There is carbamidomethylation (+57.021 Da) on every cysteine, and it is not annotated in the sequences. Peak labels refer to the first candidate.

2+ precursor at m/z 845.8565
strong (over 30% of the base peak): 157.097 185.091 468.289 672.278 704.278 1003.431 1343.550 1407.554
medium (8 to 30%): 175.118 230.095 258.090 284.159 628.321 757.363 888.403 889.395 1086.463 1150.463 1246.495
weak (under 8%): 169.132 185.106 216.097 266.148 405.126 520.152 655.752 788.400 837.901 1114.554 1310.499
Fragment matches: 175.118 (y1 +R), 468.289 (y4 +PPV), 628.321 (y5 +C), 757.363 (y6 +E), 888.403 (y7 +M), 1003.431 (y8 +D), 1150.463 (y9 +M(ox)), 1310.499 (y10 +C), 655.752 (y10++), 1407.554 (y11 +P), 704.278 (y11++), 185.091 (b2 +SP), 284.159 (b3 +V), 1086.463 (y9-CH4SO), 1246.495 (y10-CH4SO), 1343.550 (y11-CH4SO), 672.278 (y11-CH4SO++), 266.148 (b3-H2O), 157.097 (a2), 230.095 (int PC-CO), 258.090 (int PC), 405.126 (int PCM(ox)), 520.152 (int PCM(ox)D)
What it could be:
* SPVPCM(ox)DMECPPVR (0.99)
PTMs: oxidation on M6 | Molecular formula: C68H111N19O23S4 | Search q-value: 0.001 | Order not shown by the fragments: S1-P2, P11-V13

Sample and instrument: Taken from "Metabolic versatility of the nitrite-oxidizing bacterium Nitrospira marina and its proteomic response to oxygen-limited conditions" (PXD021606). Species of origin: Nitrospira marina Nb-295. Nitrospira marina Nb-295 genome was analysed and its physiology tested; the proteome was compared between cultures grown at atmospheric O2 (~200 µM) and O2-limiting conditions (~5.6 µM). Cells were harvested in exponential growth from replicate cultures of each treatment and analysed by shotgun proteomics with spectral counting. Sample details: strain: Nb-295; material: cells. Enzyme: trypsin. Measured on Q Exactive.